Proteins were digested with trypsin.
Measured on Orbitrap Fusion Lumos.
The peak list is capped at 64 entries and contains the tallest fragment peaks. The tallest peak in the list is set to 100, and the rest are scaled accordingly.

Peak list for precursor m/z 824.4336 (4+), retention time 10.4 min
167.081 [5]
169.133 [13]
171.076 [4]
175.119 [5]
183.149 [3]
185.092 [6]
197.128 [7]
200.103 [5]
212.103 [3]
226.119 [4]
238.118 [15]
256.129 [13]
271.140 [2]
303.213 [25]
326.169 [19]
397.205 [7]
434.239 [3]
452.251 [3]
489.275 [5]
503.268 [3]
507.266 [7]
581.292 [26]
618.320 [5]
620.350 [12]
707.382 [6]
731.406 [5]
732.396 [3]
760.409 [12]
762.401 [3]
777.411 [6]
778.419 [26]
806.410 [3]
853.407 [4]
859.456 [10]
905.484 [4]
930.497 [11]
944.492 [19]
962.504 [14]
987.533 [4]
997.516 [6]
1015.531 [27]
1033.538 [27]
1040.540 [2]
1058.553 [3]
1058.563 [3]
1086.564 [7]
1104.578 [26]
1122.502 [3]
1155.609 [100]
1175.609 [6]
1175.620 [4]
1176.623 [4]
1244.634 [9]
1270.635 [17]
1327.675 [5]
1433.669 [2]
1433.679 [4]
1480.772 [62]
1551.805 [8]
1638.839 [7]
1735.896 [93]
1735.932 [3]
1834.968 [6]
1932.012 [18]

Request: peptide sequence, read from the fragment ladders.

The precursor at m/z 824.4336, charge 4+, has a neutral mass of 3293.705 Da.

y ions read from the C-terminal end; the starting point is water plus a proton (19.018):
y1 175.119: +156.101 = R
y2 303.213: +128.094 = K
y ion 489.275: +186.062 = perhaps W, or A + D, or E + G (order unknown)
y ion 618.320: +129.045 = E
y ion 731.406: +113.086 = L/I
y ion 859.456: +128.050 = Q
y ion 930.497: +71.041 = A
y ion 1058.563: +128.066 = Q
y ion 1155.609: +97.046 = P
y ion 1270.635: +115.026 = D
y ion 1480.772: +210.137 = perhaps L/I + P (order unknown)
y ion 1551.805: +71.033 = A
y ion 1638.839: +87.034 = S
y ion 1735.896: +97.057 = P
y ion 1834.968: +99.072 = V
y ion 1932.012: +97.044 = P
Last y ion to MH+: 1362.70 = a gap that this step does not resolve

b ladder, read from the N-terminal end, beginning with a proton (1.007):
b2 200.103: +199.096 = perhaps A + Q (order unknown)
b3 271.140: +71.037 = A
b5 507.266: +236.126 = perhaps H + V (order unknown)
b6 620.350: +113.084 = L/I
b7 707.382: +87.032 = S
b8 778.419: +71.037 = A
b10 962.504: +184.085 = perhaps P + S (order unknown)
b11 1033.538: +71.034 = A
b12 1104.578: +71.040 = A
b13 1175.620: +71.042 = A

Given the precursor mass, the b ion at 1175.620 and the y ion at 1932.012 break bonds that are 188.09 apart: perhaps S + T (order unknown)

These singly charged ions give only part of the sequence: (199.096 Da)A(236.126 Da)LSA(184.085 Da)AAA(188.09 Da)PVPSA(210.137 Da)DPQAQLE(186.062 Da)KR. L = Leu or Ile.

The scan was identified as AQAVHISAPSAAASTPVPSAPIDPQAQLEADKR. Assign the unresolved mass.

AQ weighs 199.096, for the gap of 199.096.
VH weighs 236.127, for the gap of 236.126.
PS weighs 184.085, for the gap of 184.085.
ST weighs 188.080, for the gap of 188.09.
PI weighs 210.137, for the gap of 210.137.
AD weighs 186.064, for the gap of 186.062.
Peptide mass: 3293.700 Da (calculated).

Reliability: 99%
Identified fragments:
175.12: y1
303.21: y2
489.28: y4
618.32: y5
731.41: y6
859.46: y7
930.50: y8
1058.56: y9
1155.61: y10
1270.64: y11
1480.77: y13
1551.81: y14
1638.84: y15
1735.90: y16
1834.97: y17
1932.01: y18
200.10: b2
271.14: b3
507.27: b5
620.35: b6
707.38: b7
778.42: b8
962.50: b10
1033.54: b11
1104.58: b12
1175.62: b13
1040.54: y9-H2O
760.41: b8-H2O
944.49: b10-H2O
1015.53: b11-H2O
1086.56: b12-H2O
1244.63: b14-H2O
167.08: internal PS-H2O
169.13: internal PV-CO
185.09: internal PS
197.13: internal PV
226.12: internal PQ
238.12: internal SAP-H2O
256.13: internal SAP
326.17: internal PID
397.21: internal APID
452.25: internal PVPSA
581.29: internal PSAPID
1176.62: b13 iso1